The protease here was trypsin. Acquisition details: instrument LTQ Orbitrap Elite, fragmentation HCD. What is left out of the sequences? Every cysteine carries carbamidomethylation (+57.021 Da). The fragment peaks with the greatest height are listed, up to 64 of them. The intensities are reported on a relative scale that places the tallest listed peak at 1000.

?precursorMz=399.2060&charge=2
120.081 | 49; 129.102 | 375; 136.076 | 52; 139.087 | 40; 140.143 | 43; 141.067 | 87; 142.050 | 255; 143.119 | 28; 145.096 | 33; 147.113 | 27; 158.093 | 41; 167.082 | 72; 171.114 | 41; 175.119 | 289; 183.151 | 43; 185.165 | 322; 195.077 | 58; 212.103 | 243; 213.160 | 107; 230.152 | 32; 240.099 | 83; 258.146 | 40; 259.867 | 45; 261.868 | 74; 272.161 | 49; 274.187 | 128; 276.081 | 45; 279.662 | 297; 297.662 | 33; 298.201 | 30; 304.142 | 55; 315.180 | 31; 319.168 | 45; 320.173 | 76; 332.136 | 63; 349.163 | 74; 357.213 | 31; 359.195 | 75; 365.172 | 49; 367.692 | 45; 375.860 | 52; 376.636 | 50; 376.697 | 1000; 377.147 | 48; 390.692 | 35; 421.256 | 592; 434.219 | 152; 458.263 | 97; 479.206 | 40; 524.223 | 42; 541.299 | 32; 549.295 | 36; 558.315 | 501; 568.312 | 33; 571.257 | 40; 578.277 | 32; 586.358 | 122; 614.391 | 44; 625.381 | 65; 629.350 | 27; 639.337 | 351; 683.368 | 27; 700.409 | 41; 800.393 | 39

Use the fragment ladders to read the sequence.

Converting the precursor at m/z 399.2060 (2+) to neutral mass gives 796.397 Da.

y ladder from the C-terminus, baseline water + proton = 19.018:
y1 175.119: +156.101 = R
y2 274.187: +99.068 = V
y3 421.256: +147.069 = F
y4 558.315: +137.059 = H
y5 629.350: +71.035 = A
Gap between the last y ion and the whole peptide (MH+): 168.05 = a gap that this step does not resolve

b ladder (N-terminus first), start = proton (1.007):
b? 240.099: +239.092 = a gap that this step does not resolve
b? 524.223: +284.124 = a mass that would fit F + H
From the last b ion to the whole peptide (MH+, less water): 255.17 = a mass that would fit R + V

Result: {168.05}AHFVR, incomplete where a mass is shown.

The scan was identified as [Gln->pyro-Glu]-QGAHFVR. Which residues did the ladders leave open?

Gap 168.05 -> [Gln->pyro-Glu]-QG (168.053)
The whole peptide comes to 796.398 Da, against 796.397 measured.

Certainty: almost certain, 99%
Fragment matches: y1 (175.119), y2 (274.187), y3 (421.256), y4 (558.315), y4^2 (279.662), y5 (629.350), y5^2 (315.180), b3 (240.099), b5 (524.223), y1-17 (158.093), a2 (141.067), a3 (212.103), prec-17^2 (390.692), immonium F (120.081)